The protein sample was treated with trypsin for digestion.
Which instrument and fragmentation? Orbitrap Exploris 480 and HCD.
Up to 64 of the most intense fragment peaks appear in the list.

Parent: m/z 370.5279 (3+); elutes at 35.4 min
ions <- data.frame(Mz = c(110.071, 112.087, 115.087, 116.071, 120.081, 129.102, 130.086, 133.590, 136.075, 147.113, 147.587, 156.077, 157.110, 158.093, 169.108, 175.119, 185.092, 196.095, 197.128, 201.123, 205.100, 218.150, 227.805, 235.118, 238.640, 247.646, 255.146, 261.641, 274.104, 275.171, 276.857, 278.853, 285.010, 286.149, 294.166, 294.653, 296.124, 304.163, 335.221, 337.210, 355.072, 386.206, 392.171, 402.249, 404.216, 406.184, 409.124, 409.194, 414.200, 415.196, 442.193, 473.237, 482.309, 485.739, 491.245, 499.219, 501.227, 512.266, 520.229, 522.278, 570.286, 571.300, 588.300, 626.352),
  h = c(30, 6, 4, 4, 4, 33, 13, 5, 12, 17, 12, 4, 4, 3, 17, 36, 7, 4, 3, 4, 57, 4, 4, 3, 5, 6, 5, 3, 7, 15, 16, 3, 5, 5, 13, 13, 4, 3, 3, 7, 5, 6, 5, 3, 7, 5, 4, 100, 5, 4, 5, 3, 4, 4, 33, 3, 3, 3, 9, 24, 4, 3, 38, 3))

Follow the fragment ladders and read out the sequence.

The neutral mass calculated from the precursor m/z 370.5279 and charge 3+ is 1108.562 Da.

The y-ion series, read from the C-terminus, with a start of 19.018 (water plus a proton):
y1 147.113: +128.095 = K
y2 218.150: +71.037 = A
y3 275.171: +57.021 = G
y4 404.216: +129.045 = E
y5 491.245: +87.029 = S
y6 588.300: +97.055 = P
Going from the last y ion to the whole peptide (MH+): 521.27 = residues not identified by this step

b series (read from the N-terminus; start 1.007, a proton):
b2 294.166: +293.159 = a gap that could be H + R
b3 409.194: +115.028 = D
b4 522.278: +113.084 = L/I

Sequence with mass gaps: <293.159>DLPSEGAK. Read L as L or I.

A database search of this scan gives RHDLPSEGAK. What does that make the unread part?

The gap of 293.159 is RH, calculated 293.160.
Calculated mass 1108.563 Da; observed 1108.562 Da.

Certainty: secure
Peak assignments:
mz,ion
409.194,b3
205.100,b3++
588.300,y6
129.102,y1-H2O
491.245,y5
110.071,imm. H
522.278,b4
147.113,y1
275.171,y3
294.166,b2
294.653,y6++
130.086,y1-NH3
147.587,b2++
274.104,SEG internal
404.216,y4
185.092,PS internal
386.206,y4-H2O
112.087,imm. R-NH3
392.171,b3-NH3
442.193,PSEGA internal
570.286,y6-H2O
218.150,y2
201.123,y2-NH3
196.095,b3-H2O++
473.237,y5-H2O
261.641,b4++